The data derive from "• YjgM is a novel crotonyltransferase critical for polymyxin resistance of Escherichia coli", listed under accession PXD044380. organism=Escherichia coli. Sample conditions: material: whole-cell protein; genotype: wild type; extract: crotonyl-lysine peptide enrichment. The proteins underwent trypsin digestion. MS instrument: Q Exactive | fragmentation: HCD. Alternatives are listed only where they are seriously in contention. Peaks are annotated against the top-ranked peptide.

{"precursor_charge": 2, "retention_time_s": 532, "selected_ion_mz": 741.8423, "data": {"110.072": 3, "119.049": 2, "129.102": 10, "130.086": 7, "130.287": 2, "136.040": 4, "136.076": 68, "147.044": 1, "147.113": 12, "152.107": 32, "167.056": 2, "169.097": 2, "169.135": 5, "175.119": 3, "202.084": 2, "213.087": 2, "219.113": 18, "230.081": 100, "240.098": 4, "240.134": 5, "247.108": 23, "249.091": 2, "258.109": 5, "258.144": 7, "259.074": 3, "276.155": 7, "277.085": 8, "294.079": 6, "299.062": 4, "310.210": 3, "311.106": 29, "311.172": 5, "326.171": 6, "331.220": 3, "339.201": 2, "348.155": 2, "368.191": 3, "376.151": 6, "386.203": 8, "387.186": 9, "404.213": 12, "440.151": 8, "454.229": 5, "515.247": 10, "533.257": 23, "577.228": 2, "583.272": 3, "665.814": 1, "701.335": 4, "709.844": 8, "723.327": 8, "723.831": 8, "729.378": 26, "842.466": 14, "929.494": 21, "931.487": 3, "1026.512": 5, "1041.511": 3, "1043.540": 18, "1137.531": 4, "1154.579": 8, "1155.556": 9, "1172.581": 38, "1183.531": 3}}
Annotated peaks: y1 +K 147.11; y2 +E 276.16; y3 +Q 404.21; y4 +E 533.26; y5 +K[Crotonyl] 729.38; y6 +L 842.47; y7 +S 929.49; y8 +N 1043.54; y9 +E 1172.58; b2 +YM[Oxidation] 311.11; b3 +E 440.15; y1-H2O 129.10; y1-NH3 130.09; y2-H2O 258.14; y3-H2O 386.20; y3-NH3 387.19; y4-H2O 515.25; y8-NH3 1026.51; y9-H2O 1154.58; y9-NH3 1155.56; b2-CH4SO 247.11; b3-CH4SO 376.15; b5-CH4SO 577.23; precursor-CH4SO++ 709.84; internal-NS 202.08; internal-EQ-H2O 240.10; internal-M[Oxidation]E-CO 249.09; internal-EQ 258.11; internal-M[Oxidation]E-H2O 259.07; internal-M[Oxidation]E 277.09; internal-LK[Crotonyl] 310.21; internal-K[Crotonyl]E 326.17; internal-K[Crotonyl]EQ 454.23; internal-K[Crotonyl]EQE 583.27; imm. Y 136.08
Assignment: YM[Oxidation]ENSLK[Crotonyl]EQEK (99%)
PTMs: oxidation on M2 and crotonylation on K7; Theoretical neutral mass: 1481.6708 Da; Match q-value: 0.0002; Observed mass: 1481.670 Da